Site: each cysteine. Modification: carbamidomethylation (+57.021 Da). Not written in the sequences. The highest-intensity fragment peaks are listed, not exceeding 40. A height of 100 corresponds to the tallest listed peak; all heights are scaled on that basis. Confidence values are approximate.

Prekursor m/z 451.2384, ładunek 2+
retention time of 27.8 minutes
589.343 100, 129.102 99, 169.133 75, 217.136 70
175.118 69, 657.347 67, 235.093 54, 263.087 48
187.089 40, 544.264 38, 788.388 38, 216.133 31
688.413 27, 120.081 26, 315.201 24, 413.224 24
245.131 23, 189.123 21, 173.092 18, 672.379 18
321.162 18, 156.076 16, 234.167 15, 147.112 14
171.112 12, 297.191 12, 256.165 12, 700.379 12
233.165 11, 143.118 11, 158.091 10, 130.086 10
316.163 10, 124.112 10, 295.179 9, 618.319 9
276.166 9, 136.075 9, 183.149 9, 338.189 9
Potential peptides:
#1 IMLMHTR (confidence 0.99)
Modified residues: none
Chemical formula: C38H68N12O9S2
Calculated mass: 900.4674 Da
Share of listed intensity explained: 31%
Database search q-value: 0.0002
Source protein: Protein Mis18-beta (Oip5, A2AQ14)
Position in protein: 197-203
Precursor neutral mass: 900.462 Da
Residues whose order the peaks leave open: none
Labelled peaks:
a2: 217.136
y1: 175.118
y5: 657.347
y4: 544.264
y6: 788.388
y3: 413.224
b2: 245.131
y1-NH3: 158.091
y2: 276.166

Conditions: This sample is of Mus musculus origin. The sample: material: male germ cells; fraction: fraction 5. Digestion was done with trypsin. The measurements used Q Exactive HF as the mass spectrometer and HCD for fragmentation.